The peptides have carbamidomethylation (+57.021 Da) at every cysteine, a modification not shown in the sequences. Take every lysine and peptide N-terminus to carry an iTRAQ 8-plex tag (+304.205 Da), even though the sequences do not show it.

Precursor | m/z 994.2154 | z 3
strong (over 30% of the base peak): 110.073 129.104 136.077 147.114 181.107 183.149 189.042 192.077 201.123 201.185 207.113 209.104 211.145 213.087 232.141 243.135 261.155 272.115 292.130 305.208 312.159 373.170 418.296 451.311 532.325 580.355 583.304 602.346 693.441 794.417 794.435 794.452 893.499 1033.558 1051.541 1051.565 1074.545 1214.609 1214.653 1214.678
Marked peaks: y1 +K at 451.311; y2 +E at 580.355; y3 +L at 693.441; b1 +I at 418.296; b4 +NFD at 794.435; b5 +V at 893.499; b7 +TG at 1051.565; b8 +Y at 1214.653; b7-H2O at 1033.558; int(DVTG) at 373.170; Y immonium at 136.077; tag ion at 305.208
Candidate peptides: {"INFDVTGYIVGANIETYLLEK": 0.90}
Modifications: only the fixed ones; Bonds covered: 8 of 20

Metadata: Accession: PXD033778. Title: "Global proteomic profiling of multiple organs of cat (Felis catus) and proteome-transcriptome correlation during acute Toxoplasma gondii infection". Sample species: Felis catus. Conditions of this sample: time: 7 days post-infection. Digestion protease: trypsin. The measurements were made on TripleTOF 5600.